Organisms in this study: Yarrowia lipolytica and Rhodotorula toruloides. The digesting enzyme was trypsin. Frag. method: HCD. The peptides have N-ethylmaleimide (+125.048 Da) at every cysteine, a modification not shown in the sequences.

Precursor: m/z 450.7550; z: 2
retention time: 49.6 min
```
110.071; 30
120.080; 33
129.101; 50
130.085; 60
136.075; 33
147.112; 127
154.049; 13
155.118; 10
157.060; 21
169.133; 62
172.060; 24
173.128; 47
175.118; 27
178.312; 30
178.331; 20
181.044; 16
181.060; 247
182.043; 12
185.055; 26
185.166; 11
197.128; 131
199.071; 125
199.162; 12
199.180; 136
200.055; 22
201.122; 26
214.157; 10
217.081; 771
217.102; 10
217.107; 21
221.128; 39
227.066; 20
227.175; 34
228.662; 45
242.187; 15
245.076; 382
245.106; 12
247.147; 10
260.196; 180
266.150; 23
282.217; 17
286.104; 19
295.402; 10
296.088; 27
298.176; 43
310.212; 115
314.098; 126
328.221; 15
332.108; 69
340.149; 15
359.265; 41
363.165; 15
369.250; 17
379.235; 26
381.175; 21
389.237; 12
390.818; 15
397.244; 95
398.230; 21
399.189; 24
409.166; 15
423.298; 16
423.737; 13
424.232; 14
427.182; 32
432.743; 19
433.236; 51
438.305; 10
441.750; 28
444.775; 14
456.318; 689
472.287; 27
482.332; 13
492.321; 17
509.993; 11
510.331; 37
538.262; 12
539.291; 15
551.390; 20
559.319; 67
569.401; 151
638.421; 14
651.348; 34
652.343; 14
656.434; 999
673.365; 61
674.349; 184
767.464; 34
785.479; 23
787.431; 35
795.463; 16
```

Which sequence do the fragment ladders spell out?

The uncharged mass of the precursor at m/z 450.7550 (2+) is 899.495 Da.

In the y series, reading runs from the C-terminus and begins at water plus a proton (19.018):
y1 147.112: +128.094 = K
y2 260.196: +113.084 = L/I
y3 359.265: +99.069 = V
y4 456.318: +97.053 = P
y5 569.401: +113.083 = L/I
y6 656.434: +87.033 = S
y7 785.479: +129.045 = E
From the final y ion to the whole peptide (MH+): 115.02 = D

b series (read from the N-terminus; start 1.007, a proton):
b2 245.076: +244.069 = tentatively D + E, or M(+15.99) + P, order unknown
b3 332.108: +87.032 = S

Peptide matched to the spectrum: DESLPVIK, computed mass 899.496 Da. Caveat: nothing in these steps tells L from I.

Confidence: 99%
Annotated peaks:
* 129.101 = y1-H2O
* 130.085 = y1-NH3
* 147.112 = y1
* 169.133 = internal-PV-CO
* 173.128 = internal-SL-CO
* 197.128 = internal-PV
* 201.122 = internal-SL
* 217.081 = a2
* 227.066 = b2-H2O
* 228.662 = y4++
* 242.187 = y2-H2O
* 245.076 = b2
* 260.196 = y2
* 298.176 = internal-SLP
* 310.212 = internal-LPV
* 314.098 = b3-H2O
* 332.108 = b3
* 359.265 = y3
* 397.244 = internal-SLPV
* 423.298 = internal-LPVI
* 427.182 = b4-H2O
* 438.305 = y4-H2O
* 441.750 = precursor-H2O++
* 456.318 = y4
* 569.401 = y5
* 638.421 = y6-H2O
* 656.434 = y6
* 767.464 = y7-H2O
* 785.479 = y7